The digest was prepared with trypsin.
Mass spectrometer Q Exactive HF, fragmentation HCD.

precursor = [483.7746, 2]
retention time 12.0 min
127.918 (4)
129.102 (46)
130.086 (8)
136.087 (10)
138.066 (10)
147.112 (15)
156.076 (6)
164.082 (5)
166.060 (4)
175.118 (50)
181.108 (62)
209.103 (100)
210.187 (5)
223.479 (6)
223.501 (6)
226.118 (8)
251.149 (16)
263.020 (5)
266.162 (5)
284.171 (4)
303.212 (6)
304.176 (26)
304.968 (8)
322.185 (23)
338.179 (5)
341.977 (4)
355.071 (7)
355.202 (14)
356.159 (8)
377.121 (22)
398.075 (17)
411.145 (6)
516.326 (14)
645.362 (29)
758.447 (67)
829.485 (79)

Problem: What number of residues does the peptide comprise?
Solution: A total of 8 residues.

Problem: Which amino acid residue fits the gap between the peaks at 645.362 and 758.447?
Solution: The two peaks differ by 113.085; this matches leucine or isoleucine (L/I), residue mass 113.084.

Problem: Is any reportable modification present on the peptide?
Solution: Negative.

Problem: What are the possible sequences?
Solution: HAIEVNKR
Match confidence: confident
Also possible: none

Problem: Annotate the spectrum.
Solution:
175.118: y1
303.212: y2
516.326: y4
645.362: y5
758.447: y6
829.485: y7
209.103: b2
322.185: b3
226.118: b4²⁺
304.176: b3-H2O
181.108: a2

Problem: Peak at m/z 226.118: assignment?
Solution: The peak at m/z 226.118 is the ion b4²⁺, which here means the first 4 residues (HAIE), charge 2+.

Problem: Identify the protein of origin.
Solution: Cell division cycle protein 23 homolog (Cdc23, Q8BGZ4), residues 390 to 397.

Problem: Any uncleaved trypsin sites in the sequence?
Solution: 1 skipped, after K7.

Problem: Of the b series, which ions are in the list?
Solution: b2, b3 and b4.